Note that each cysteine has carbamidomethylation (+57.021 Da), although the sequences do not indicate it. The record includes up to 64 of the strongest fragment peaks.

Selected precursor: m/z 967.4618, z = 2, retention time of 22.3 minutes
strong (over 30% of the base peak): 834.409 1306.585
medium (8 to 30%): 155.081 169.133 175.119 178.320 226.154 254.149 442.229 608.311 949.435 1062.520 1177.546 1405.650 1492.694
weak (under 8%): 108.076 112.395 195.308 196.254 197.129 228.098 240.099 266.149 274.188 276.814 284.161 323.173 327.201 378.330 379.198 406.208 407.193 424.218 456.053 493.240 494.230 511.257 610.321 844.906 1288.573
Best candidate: STGPVSVEDIDPEGNYVR
Certainty: 0.99
Formula: C82H128N22O32 | Explained intensity: 81% | Cleavages seen: 11 of 17 | Observed mass: 1932.909 Da | Cleavage: one end was not made by the enzyme
What each peak is:
155.081  int(GP)
169.133  int(PV-CO)
175.119  y1
197.129  int(PV)
228.098  b3-H2O
254.149  int(GPV)
266.149  int(PVS-H2O)
274.188  y2
284.161  int(PVS)
424.218  b5-H2O
442.229  b5
511.257  b6-H2O
608.311  y5
610.321  b7-H2O
834.409  y7
844.906  y15++
949.435  y8
1062.520  y9
1177.546  y10
1288.573  y11-H2O
1306.585  y11
1405.650  y12
1492.694  y13

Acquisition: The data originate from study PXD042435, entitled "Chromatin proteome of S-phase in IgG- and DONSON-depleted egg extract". Species sampled: Xenopus laevis. The sample: material: egg extract replicating chromatin; fraction: band 07. Proteins were cut into peptides with trypsin. MS instrument: Orbitrap Fusion Lumos.